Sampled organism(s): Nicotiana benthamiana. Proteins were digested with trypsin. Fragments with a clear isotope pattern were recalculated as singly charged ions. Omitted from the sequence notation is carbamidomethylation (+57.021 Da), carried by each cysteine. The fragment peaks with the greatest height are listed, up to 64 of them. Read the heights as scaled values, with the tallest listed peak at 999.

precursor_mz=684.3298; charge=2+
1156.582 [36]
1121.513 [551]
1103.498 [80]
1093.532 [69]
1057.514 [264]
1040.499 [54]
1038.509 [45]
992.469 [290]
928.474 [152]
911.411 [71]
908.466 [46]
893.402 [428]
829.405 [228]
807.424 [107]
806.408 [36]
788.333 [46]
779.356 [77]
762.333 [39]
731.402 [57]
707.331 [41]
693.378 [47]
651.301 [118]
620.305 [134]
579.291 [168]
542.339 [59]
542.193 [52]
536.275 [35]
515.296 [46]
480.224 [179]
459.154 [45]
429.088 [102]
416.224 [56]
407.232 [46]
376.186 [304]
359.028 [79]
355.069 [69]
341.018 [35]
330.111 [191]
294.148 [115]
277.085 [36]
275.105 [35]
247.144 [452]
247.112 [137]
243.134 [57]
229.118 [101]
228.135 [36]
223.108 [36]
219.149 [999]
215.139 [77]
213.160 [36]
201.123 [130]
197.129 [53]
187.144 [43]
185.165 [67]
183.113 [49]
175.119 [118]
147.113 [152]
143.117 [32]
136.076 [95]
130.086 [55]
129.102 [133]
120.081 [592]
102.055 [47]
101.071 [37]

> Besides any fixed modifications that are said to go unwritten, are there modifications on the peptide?
Yes, specifically oxidation on M10.

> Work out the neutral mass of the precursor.
Taking the proton mass 1.00728 off the m/z and then multiplying by 2 gives 1366.645 Da.

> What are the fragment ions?
y1 +K 147.113, y2 +M(+15.99) 294.148, y3 +L 407.232, y4 +E 536.275, y5 +D 651.301, y6 +Q 779.356, y7 +N 893.402, y8 +V 992.469, y9 +E 1121.513, b2 +FV 247.144, b3 +E 376.186, y1-H2O 129.102, y1-NH3 130.086, y6-NH3 762.333, y7-CH4SO 829.405, y8-CH4SO 928.474, y9-CH4SO 1057.514, y9-H2O 1103.498, y10-CH4SO 1156.582, a2 219.149, internal VE-CO 201.123, internal EL-CO 215.139, internal VE 229.118, internal EL 243.134, imm. Q 101.071, imm. E 102.055, imm. F 120.081

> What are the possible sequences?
{"FVEVNQDELM(+15.99)K": "secure"}

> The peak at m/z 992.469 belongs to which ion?
m/z 992.469, ion y8, the last 8 residues (VNQDELMK), charge 1+.